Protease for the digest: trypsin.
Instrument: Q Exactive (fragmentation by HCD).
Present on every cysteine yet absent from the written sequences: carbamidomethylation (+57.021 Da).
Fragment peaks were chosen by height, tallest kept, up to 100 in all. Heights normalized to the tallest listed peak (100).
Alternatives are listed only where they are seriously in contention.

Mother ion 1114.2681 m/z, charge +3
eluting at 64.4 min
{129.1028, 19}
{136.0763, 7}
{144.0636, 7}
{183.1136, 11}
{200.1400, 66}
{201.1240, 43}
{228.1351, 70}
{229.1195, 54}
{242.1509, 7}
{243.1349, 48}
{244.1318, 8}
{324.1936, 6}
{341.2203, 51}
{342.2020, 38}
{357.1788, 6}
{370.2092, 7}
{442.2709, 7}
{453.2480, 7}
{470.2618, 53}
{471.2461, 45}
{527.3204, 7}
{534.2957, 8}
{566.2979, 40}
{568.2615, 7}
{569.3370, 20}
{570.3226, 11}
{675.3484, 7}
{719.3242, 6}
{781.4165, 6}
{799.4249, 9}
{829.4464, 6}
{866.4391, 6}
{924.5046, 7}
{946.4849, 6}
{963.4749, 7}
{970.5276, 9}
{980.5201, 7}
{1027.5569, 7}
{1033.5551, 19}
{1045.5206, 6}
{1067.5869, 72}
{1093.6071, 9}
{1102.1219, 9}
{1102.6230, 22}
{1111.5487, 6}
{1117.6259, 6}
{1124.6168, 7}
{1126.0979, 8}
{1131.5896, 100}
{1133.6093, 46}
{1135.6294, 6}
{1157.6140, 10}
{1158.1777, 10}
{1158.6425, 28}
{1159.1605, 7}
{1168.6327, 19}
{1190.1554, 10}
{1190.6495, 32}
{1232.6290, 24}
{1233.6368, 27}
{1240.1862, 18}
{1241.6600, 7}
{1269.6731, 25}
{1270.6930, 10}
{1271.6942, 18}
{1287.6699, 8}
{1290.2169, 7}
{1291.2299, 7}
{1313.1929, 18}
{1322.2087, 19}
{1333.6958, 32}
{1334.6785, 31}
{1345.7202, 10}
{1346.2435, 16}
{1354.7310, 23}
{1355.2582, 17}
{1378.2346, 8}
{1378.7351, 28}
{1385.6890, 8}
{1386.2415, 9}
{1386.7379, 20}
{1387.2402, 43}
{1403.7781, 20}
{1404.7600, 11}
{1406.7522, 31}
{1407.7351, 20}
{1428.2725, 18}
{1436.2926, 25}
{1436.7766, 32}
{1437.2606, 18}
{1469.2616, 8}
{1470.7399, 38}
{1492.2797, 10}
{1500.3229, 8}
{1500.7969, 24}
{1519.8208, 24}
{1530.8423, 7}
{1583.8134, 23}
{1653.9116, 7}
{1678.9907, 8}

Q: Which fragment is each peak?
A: 1131.5896 = y11 | 1067.5869 = y11-CH4SO | 228.1351 = b2 | 200.1400 = a2 | 229.1195 = internal EV | 470.2618 = b4 | 341.2203 = b3 | 243.1349 = internal LE | 1133.6093 = y21++ | 471.2461 = internal LEVQ[+0.9840] | 201.1240 = internal IS | 1387.2402 = y25++ isotope | 566.2979 = y11++ | 1470.7399 = y14 | 342.2020 = internal LEV | 1333.6958 = y13 | 1406.7522 = y14-CH4SO | 1233.6368 = y12 isotope | 1436.2926 = y26++ | 1500.7969 = y27++ | 1232.6290 = y12 | 1519.8208 = y15-CH4SO | 1354.7310 = y25-CH4SO++ | 1583.8134 = y15 | 569.3370 = b5 | 1386.7379 = y25++ | 1322.2087 = y24++ | 1033.5551 = y19++ | 1168.6327 = y12-CH4SO | 1271.6942 = y23++ | 1313.1929 = y24-H2O++ | 183.1136 = internal IS-H2O | 1190.1554 = y22++ | 1492.2797 = y27-NH3++ | 799.4249 = b7 | 534.2957 = y11-CH4SO++ | 1378.2346 = y25-NH3++ | 370.2092 = internal LQQ | 242.1509 = internal LQ | 1124.6168 = y21-H2O++ | 442.2709 = a4 | 453.2480 = internal IHTT | 1290.2169 = y24-CH4SO++ | 136.0763 = imm Y | 866.4391 = y8 | 781.4165 = b7-H2O | 324.1936 = b3-NH3

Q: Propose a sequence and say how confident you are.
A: NLLEVQ[+0.9840]TYISILQQIIHTTPPASIVTSGM[+15.9949]R
Chance of being right: 0.90

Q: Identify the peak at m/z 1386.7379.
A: m/z 1386.7379 is identified as y25++, representing the last 25 residues (QTYISILQQIIHTTPPASIVTSGMR), charge 2+.

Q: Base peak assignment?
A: m/z 1131.5896, ion y11, the last 11 residues (PPASIVTSGMR), charge 1+.

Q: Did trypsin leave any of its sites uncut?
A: None were missed.